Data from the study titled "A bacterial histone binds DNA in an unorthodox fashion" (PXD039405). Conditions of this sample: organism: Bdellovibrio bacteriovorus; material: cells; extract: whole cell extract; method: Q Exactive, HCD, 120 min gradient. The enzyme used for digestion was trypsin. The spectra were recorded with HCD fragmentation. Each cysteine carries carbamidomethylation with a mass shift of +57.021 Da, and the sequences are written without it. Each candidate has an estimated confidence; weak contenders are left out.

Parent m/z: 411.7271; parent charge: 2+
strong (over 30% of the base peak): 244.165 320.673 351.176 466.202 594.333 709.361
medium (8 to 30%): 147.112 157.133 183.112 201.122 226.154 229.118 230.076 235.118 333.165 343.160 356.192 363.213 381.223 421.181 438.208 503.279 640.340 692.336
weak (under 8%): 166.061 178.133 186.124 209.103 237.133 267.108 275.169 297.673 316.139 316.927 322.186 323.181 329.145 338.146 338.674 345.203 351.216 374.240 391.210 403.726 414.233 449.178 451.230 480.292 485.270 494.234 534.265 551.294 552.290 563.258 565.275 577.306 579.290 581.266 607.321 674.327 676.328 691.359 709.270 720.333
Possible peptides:
  LDNVHPK	99%
Molecular formula: C36H59N11O11 | Precursor error: +0.1 ppm | Matched intensity: 65% | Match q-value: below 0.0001 | Neutral mass: 821.440 Da
Labelled peaks:
147.112: y1
201.122: a2
226.154: y2-H2O
229.118: b2
230.076: DN internal
235.118: HP internal
237.133: VH internal
244.165: y2
297.673: y5²⁺
329.145: DNV internal
338.674: b6²⁺
343.160: b3
351.176: NVH internal
363.213: y3-H2O
381.223: y3
466.202: DNVH internal
480.292: y4
551.294: a5
577.306: y5-NH3
579.290: b5
594.333: y5
692.336: y6-NH3
709.361: y6